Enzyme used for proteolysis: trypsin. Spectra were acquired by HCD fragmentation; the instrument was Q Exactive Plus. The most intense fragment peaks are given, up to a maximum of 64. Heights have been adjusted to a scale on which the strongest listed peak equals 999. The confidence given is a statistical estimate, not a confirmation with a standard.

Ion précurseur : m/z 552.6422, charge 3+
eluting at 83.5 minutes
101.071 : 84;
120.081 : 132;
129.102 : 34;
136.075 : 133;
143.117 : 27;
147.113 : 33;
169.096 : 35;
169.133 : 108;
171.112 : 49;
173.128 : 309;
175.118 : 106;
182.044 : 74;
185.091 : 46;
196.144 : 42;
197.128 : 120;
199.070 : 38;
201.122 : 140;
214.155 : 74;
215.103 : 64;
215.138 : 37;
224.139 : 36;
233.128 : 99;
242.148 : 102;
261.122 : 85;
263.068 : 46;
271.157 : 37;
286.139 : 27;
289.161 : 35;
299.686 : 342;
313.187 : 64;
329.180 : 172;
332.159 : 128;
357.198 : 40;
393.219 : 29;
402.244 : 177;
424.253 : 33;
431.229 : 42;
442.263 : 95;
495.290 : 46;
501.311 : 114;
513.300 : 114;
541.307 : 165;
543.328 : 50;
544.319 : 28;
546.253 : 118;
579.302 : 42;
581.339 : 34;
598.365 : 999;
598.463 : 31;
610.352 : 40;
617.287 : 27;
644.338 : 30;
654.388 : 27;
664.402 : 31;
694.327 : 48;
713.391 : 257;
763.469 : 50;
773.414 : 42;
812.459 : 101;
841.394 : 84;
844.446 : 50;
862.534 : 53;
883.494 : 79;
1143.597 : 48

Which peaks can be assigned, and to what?
175.118,y(1)
289.161,y(2)
402.244,y(3)
501.311,y(4)
598.365,y(5)
299.686,y(5) 2+
713.391,y(6)
357.198,y(6) 2+
812.459,y(7)
883.494,y(8)
201.122,b(2)
329.180,b(3)
442.263,b(4)
513.300,b(5)
610.352,b(6)
773.414,b(7)
844.446,b(8)
581.339,y(5)-NH3
424.253,b(4)-H2O
495.290,b(5)-H2O
173.128,a(2)
143.117,int AV-CO
169.096,int AP
169.133,int PV-CO
171.112,int AV
197.128,int PV
214.155,int IQ-CO
215.103,int VD
233.128,int PY-CO
242.148,int IQ
261.122,int PY
286.139,int AVD
313.187,int QLA
332.159,int APY
431.229,int PYAV
546.253,int PYAVD
101.071,Q immonium
136.075,Y immonium

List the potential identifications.
SIQLAPYAVDPVLNR [0.99]